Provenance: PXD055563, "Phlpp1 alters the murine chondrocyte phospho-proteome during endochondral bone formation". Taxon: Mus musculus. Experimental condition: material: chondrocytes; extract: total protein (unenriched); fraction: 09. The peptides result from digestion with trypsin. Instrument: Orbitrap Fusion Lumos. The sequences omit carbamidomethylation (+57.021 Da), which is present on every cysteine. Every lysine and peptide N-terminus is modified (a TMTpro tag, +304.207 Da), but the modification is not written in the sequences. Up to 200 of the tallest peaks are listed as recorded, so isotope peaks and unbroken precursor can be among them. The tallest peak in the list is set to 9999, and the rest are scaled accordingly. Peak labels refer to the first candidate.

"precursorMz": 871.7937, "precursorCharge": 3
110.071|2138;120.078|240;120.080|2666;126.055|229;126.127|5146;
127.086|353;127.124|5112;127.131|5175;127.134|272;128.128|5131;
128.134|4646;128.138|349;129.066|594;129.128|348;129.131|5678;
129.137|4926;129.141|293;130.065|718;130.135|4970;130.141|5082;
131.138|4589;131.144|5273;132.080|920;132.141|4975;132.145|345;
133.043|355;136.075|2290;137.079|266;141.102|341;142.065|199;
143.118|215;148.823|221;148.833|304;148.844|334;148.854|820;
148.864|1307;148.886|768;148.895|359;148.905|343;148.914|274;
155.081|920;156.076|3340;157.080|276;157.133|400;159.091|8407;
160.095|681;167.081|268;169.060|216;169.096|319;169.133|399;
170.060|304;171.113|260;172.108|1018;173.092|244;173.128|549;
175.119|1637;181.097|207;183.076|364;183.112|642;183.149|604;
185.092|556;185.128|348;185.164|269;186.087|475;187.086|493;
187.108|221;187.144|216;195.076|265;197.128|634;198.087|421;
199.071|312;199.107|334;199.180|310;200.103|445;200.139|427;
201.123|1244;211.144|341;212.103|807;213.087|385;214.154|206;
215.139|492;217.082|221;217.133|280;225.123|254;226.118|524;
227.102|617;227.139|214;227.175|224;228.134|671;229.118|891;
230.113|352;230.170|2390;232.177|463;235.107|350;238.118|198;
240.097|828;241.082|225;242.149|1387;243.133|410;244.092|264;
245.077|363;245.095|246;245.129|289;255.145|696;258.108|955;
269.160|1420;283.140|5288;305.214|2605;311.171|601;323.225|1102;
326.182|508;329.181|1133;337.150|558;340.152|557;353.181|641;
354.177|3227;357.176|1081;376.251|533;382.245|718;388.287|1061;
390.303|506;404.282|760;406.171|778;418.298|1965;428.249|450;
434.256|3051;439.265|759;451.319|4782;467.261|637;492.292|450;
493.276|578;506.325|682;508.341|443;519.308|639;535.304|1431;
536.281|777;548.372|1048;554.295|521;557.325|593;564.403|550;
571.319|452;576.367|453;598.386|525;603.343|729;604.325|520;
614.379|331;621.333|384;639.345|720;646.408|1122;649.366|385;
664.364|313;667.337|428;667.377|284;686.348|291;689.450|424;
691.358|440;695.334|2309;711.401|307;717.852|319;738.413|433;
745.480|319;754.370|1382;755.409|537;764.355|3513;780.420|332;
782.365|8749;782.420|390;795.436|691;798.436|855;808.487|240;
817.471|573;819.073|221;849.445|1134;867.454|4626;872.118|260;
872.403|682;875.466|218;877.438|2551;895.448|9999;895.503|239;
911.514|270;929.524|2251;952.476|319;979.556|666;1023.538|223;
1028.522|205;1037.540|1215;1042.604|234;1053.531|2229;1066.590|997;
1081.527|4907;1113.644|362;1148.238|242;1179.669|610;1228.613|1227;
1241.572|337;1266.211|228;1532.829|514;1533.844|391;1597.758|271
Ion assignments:
156.076: y1 +H
269.160: y2 +L
382.245: y3 +L
639.345: y5 +EQ
738.413: y6 +V
979.556: y8 +LQ
1066.590: y9 +S
1179.669: y10 +L
1532.829: y14
434.256: b1 +E
535.304: b2 +T
695.334: b3 +C
782.365: b4 +S
895.448: b5 +L
1081.527: b6 +W
492.292: y4-H2O
493.276: y4-NH3
621.333: y5-H2O
311.171: y5-H2O(2+)
849.445: y7-NH3
764.355: b4-H2O
877.438: b5-H2O
667.337: a3
754.370: a4
867.454: a5
1053.531: a6
127.086: int. PG-CO
155.081: int. PG
157.133: int. AL-CO
172.108: int. QA-CO
173.128: int. SL-CO
183.112: int. SL-H2O
185.128: int. AL
186.087: int. GQ
199.180: int. LL-CO
200.103: int. QA
200.139: int. QV-CO
201.123: int. SL
214.154: int. LQ-CO
227.175: int. LL
228.134: int. QV
229.118: int. VE
230.113: int. EQ-CO
240.097: int. EQ-H2O
242.149: int. LQ
258.108: int. EQ
283.140: int. PGQ
329.181: int. SLQ
354.177: int. PGQA
357.176: int. QVE
428.249: int. SLQV
467.261: int. PGQAL
554.295: int. PGQALS
110.071: immonium H
133.043: immonium C(cam)
159.091: immonium W
305.214: cleaved tag
126.127: reporter
127.124: reporter
127.131: reporter
127.134: reporter
128.128: reporter
128.134: reporter
128.138: reporter
129.128: reporter
129.131: reporter
129.137: reporter
129.141: reporter
130.135: reporter
130.141: reporter
131.138: reporter
131.144: reporter
132.141: reporter
132.145: reporter
157.080: y1 13C
160.095: immonium W 13C
1533.844: y14 13C
Candidates:
1. ETCSLWPGQALSLQVEQLLH (high)
Mods: only the fixed ones
Precursor error: -0.0 ppm
Explained intensity: 69%
Bond coverage: 14 of 19
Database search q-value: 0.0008
Protein match: Spermidine synthase (Srm, Q64674)
Location: 23-42
Species: Mus musculus
Measured neutral mass: 2612.359 Da